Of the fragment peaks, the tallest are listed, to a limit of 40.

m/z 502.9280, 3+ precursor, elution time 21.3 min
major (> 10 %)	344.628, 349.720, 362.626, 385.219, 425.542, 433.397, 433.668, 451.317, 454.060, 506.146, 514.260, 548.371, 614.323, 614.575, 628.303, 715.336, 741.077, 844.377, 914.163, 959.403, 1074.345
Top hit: REVENSEDPK[TMTpro], high
Mods: a TMTpro tag on K10; Formula: C56[13C]7H104N16[15N]2O24; Monoisotopic mass: 1505.7646 Da; Error: -1.6 ppm; Matched intensity: 65%; Bonds covered: 7 of 9; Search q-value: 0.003; Source protein: Vinculin (VCL, P18206); Measured neutral mass: 1505.762 Da; Order not fixed by the main ion series: R1-V3
Peak annotations: 548.371 = y2, 959.403 = b8, 451.317 = y1, 628.303 = b5, 715.336 = b6, 385.219 = b3, 514.260 = b4, 844.377 = b7

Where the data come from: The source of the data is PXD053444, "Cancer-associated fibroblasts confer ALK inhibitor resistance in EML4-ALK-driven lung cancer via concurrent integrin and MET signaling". The sample is from Homo sapiens. Sample conditions: run type: fraction series; extract: whole proteome (no phospho-enrichment); tmt channels: vehicle (DMSO) or ALK inhibitor (AL1), monoculture or coculture with fibroblasts, 4 replicates each; fraction: 18. Digest: trypsin. The data come from Q Exactive.